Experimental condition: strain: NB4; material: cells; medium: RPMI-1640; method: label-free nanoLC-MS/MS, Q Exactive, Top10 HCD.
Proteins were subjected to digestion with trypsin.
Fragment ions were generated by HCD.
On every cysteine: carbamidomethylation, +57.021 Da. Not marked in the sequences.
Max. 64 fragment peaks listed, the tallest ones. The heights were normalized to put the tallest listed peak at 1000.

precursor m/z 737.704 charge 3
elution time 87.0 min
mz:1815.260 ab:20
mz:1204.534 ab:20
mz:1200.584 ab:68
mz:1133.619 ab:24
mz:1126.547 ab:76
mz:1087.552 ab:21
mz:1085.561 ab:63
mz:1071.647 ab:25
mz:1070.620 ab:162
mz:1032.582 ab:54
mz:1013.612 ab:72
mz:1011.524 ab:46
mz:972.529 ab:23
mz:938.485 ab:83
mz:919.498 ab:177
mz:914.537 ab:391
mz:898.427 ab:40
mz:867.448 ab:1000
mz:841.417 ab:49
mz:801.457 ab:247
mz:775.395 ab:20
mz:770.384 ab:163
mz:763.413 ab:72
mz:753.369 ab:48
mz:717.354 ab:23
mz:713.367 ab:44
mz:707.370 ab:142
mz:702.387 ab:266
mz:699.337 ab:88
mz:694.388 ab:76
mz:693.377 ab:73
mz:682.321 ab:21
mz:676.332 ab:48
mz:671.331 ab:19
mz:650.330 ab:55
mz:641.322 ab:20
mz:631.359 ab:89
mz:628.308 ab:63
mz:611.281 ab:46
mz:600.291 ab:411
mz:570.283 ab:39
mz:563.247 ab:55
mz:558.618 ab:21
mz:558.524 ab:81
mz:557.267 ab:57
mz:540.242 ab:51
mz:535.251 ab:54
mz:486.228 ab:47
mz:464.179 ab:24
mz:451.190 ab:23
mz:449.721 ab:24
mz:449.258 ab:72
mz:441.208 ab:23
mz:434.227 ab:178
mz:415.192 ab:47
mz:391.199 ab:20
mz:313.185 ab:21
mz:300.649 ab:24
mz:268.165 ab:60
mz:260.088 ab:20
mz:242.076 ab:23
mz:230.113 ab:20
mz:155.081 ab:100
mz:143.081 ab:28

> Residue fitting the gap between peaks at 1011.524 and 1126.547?
The interval measures 115.023 and matches aspartate (D), residue mass 115.027.

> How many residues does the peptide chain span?
The peptide is 24 residues long.

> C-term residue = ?
R (arginine).

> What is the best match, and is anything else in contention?
  AASNAAAAAAAGLDFAPGLPCAPR (99%)

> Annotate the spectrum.
600.29 y5; 300.65 y5²⁺; 713.37 y6; 867.45 y8; 434.23 y8²⁺; 938.49 y9; 1085.56 y10; 1200.58 y11; 143.08 b2; 230.11 b3; 415.19 b5; 486.23 b6; 557.27 b7; 628.31 b8; 699.34 b9; 770.38 b10; 841.42 b11; 898.43 b12; 1011.52 b13; 1126.55 b14; 753.37 y7-NH3; 540.24 b7-NH3; 611.28 b8-NH3; 682.32 b9-NH3; 155.08 internal-PG; 268.17 internal-PGL; 313.19 internal-AAGL

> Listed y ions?
y5, y6, y8, y9, y10 and y11.

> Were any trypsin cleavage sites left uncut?
Count: 0.